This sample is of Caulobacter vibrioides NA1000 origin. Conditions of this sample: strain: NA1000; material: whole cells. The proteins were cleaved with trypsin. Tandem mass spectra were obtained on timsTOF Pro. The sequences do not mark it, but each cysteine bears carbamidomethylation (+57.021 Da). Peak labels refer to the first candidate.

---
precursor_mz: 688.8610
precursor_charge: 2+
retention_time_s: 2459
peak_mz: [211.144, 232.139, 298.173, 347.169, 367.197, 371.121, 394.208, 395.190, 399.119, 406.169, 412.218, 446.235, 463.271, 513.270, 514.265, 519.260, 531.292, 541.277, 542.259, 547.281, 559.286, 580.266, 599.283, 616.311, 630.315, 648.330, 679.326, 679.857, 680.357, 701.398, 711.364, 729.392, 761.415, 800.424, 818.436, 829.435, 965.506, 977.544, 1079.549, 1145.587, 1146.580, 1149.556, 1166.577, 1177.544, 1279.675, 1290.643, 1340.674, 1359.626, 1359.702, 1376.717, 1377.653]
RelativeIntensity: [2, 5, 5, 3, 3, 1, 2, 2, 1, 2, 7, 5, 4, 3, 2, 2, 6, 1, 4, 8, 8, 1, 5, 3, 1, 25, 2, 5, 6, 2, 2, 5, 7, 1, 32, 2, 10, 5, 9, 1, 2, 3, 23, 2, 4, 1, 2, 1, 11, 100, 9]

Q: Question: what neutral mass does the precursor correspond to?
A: Using (m/z − 1.00728) × 2, the mass is 1375.707 Da.

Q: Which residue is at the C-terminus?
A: Arginine [R].

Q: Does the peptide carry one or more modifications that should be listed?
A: No modifications to list.

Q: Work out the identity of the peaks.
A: 232.139 [y2 +GR], 347.169 [y3 +D], 446.235 [y4 +V], 547.281 [y5 +T], 648.330 [y6 +T], 761.415 [y7 +I], 818.436 [y8 +G], 965.506 [y9 +F], 1079.549 [y10 +N], 1166.577 [y11 +S], 1279.675 [y12 +L], 211.144 [b2 +PL], 298.173 [b3 +S], 412.218 [b4 +N], 559.286 [b5 +F], 616.311 [b6 +G], 729.392 [b7 +I], 1145.587 [b11], 630.315 [y6-H2O], 800.424 [y8-H2O], 1149.556 [y11-NH3], 394.208 [b4-H2O], 395.190 [b4-NH3], 541.277 [b5-H2O], 542.259 [b5-NH3], 599.283 [b6-NH3], 531.292 [a5], 701.398 [a7], 679.857 [prec-H2O 2+], 680.357 [prec-NH3 2+], 1376.717 [prec], 406.169 [internal SNFG]

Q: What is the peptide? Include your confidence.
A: PLSNFGITTVDGR - secure, 99%

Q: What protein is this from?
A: DUF2170 domain-containing protein (CCNA_02448, A0A0H3C934), residues 163 to 175.

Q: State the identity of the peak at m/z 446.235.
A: The annotation at m/z 446.235 is y4, which stands for the last 4 residues (VDGR), charge 1+.

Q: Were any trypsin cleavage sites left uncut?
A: No, none.

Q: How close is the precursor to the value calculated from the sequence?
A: The calculated m/z equals 688.8621; accordingly, the error equals -1.5 ppm.